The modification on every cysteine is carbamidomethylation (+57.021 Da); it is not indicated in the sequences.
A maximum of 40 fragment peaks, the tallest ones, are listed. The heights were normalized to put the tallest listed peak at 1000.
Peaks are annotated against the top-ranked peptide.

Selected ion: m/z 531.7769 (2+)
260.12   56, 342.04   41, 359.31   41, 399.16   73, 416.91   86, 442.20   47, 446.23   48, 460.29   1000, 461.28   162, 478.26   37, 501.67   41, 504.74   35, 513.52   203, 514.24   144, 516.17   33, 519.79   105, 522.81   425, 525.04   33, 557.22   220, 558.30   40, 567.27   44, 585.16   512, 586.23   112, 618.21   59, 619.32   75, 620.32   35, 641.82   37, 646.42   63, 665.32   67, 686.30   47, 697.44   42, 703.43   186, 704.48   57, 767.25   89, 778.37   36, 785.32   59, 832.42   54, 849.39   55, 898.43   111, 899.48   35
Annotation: 260.12 -> y2 | 359.31 -> y3 | 460.29 -> y4 | 646.42 -> y5 | 703.43 -> y6 | 832.42 -> y7 | 416.91 -> y7²⁺ | 442.20 -> y4-H2O | 342.04 -> b3-H2O | 399.16 -> b4-H2O | 585.16 -> b5-H2O | 785.32 -> b7-H2O | 898.43 -> b8-H2O | 522.81 -> p-H2O²⁺ | 461.28 -> y4+i | 586.23 -> b5-H2O+i | 704.48 -> y6+i | 899.48 -> b8-H2O+i
Top candidate: ETEGWTVLK
Estimated confidence: very strong, 99%
Competing matches: none found
Molecular formula: C48H75N11O16
Cleavages seen: 6 of 8
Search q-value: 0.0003
Residues the ladder does not order: E1-T2, L8-K9

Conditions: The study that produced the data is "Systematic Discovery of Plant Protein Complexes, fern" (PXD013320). Sample: Ceratopteris richardii. Sample conditions: run type: fraction series; material: frond extract; extract: native extract, size exclusion chromatography. The digest was prepared with trypsin. Recorded on Orbitrap Fusion. The fragment scans are low resolution (about ±0.5 m/z).